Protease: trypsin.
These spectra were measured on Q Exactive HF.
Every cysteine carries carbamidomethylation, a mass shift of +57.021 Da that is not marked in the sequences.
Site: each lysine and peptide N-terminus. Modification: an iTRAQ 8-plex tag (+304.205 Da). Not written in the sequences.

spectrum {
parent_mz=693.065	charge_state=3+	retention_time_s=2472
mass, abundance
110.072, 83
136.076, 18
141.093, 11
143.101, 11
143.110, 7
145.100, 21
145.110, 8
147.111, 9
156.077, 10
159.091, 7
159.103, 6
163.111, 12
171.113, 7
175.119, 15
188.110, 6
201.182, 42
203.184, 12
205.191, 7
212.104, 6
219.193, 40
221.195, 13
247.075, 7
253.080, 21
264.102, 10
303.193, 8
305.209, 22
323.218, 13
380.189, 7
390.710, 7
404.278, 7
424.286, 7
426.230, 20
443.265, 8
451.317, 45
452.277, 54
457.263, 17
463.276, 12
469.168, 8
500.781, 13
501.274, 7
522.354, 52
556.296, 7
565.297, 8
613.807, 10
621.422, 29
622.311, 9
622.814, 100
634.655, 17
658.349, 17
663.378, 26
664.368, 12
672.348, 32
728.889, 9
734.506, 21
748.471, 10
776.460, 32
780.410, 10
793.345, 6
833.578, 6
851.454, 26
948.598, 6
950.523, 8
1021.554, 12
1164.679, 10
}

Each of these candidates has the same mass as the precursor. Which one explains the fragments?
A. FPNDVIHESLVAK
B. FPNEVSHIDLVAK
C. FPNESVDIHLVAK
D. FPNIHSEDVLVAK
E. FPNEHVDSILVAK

Answer: D

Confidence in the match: 0.99
Fragment ions: 451.317 (y1), 522.354 (y2), 621.422 (y3), 734.506 (y4), 833.578 (y5), 948.598 (y6), 1164.679 (y8), 452.277 (b1), 663.378 (b3), 776.460 (b4), 457.263 (b5²⁺), 500.781 (b6²⁺), 565.297 (b7²⁺), 622.814 (b8²⁺), 672.348 (b9²⁺), 728.889 (b10²⁺), 556.296 (b7-H2O²⁺), 613.807 (b8-H2O²⁺), 424.286 (a1), 171.113 (int. VA), 212.104 (int. PN), 469.168 (int. HSED), 110.072 (imm. H)